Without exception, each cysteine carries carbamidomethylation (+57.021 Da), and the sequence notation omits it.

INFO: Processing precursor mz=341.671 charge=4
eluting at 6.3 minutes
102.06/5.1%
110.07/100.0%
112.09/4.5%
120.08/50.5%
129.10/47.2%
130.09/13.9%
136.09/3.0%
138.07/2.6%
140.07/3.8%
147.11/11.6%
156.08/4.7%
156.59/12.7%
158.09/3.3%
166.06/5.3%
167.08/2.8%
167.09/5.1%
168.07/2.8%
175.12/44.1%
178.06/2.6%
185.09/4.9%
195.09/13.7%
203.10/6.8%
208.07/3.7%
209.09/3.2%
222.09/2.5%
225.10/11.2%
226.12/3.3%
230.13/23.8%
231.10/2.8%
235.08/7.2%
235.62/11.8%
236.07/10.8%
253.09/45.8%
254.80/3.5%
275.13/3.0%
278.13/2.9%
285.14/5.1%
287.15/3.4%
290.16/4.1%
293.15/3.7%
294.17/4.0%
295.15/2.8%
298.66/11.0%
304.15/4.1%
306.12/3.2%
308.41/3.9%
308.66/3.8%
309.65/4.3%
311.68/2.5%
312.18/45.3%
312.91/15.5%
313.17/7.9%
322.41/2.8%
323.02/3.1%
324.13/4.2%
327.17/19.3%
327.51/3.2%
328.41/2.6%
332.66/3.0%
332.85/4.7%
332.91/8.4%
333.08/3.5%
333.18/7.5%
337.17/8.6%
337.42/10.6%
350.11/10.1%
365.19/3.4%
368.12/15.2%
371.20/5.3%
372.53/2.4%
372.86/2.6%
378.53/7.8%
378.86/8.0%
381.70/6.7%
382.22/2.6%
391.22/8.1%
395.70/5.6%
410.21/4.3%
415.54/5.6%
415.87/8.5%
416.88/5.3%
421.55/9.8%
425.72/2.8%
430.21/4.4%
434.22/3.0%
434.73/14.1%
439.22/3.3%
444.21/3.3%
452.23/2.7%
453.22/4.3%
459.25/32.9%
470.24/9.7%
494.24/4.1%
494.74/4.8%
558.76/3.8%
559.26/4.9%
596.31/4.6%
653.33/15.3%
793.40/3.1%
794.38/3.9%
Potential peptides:
1. DHDKSKGHFHR (secure)
Molecular formula: C58H86N22O17 | Matched intensity: 63% | Taxon: Homo sapiens | Observed mass: 1362.655 Da
Peak identities: 110.07 (imm H), 120.08 (imm F), 253.09 (b2), 312.18 (y2), 175.12 (y1), 459.25 (y3), 230.13 (y3 2+), 327.17 (y5 2+), 312.91 (y10 4+), 653.33 (y5), 368.12 (b3), 434.73 (y7 2+), 195.09 (b5 3+), 156.59 (y2 2+), 225.10 (a2), 298.66 (y4 2+), 337.42 (p-NH3 4+), 350.11 (b3-H2O), 337.17 (p-H2O 4+), 391.22 (y6 2+), 313.17 (y10 4+ 13C), 235.08 (b2-H2O), 371.20 (y9 3+), 416.88 (y10 3+), 285.14 (internal HF), 332.85 (y8 3+), 596.31 (y4), 112.09 (imm R-NH3), 453.22 (b8 2+), 410.21 (internal SKGH), 290.16 (y7 3+), 294.17 (y2-H2O), 158.09 (y1-NH3), 444.21 (b8-H2O 2+), 295.15 (y2-NH3), 425.72 (y7-H2O 2+)

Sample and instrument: The sample under study is from Homo sapiens. Experimental condition: material: ejaculated spermatozoa. Proteins were subjected to digestion with trypsin. Fragmentation | HCD.